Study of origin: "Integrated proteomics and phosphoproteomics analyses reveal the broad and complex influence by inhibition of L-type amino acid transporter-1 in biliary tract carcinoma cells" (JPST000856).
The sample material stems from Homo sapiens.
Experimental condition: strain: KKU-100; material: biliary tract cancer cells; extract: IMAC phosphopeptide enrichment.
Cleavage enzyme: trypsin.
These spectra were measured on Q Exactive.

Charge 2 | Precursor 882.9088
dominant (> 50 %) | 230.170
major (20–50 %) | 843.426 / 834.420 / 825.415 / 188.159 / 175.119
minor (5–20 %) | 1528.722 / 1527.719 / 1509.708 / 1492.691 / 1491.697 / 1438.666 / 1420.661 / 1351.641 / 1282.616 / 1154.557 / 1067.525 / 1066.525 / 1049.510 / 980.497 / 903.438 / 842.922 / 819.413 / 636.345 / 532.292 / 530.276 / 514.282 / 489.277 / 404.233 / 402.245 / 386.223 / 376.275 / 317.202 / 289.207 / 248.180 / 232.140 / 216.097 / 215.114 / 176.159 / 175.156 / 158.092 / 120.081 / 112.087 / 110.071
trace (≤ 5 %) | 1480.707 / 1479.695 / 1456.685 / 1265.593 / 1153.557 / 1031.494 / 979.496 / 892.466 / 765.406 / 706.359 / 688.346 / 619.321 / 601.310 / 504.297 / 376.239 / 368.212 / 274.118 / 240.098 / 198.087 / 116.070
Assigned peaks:
175.12,y1 +R
232.14,y2 +G
402.25,y4 +GI
489.28,y5 +S
636.35,y6 +F
892.47,y8 +QQ
979.50,y9 +S
1066.53,y10 +S
317.20,b1 +[+229.1629]-S
404.23,b2 +S
532.29,b3 +Q
158.09,y1-NH3
215.11,y2-NH3
619.32,y6-NH3
386.22,b2-H2O
514.28,b3-H2O
601.31,b4-H3PO4
688.35,b5-H3PO4
903.44,b7-H3PO4
1031.49,b8-H3PO4
1265.59,b10-H3PO4
289.21,a1
376.24,a2
504.30,a3
112.09,R-NH3 immonium
120.08,F immonium
230.17,intact tag
Proposed peptide: [+229.1629]-SSQS[+79.9663]SSQQFSGIGR 50%; alternatively [+229.1629]-SSQSSS[+79.9663]QQFSGIGR 30%; alternatively [+229.1629]-SSQSS[+79.9663]SQQFSGIGR 15%; alternatively [+229.1629]-SS[+79.9663]QSSSQQFSGIGR 5%
The site of the modification is ambiguous.
Protein's organism: Homo sapiens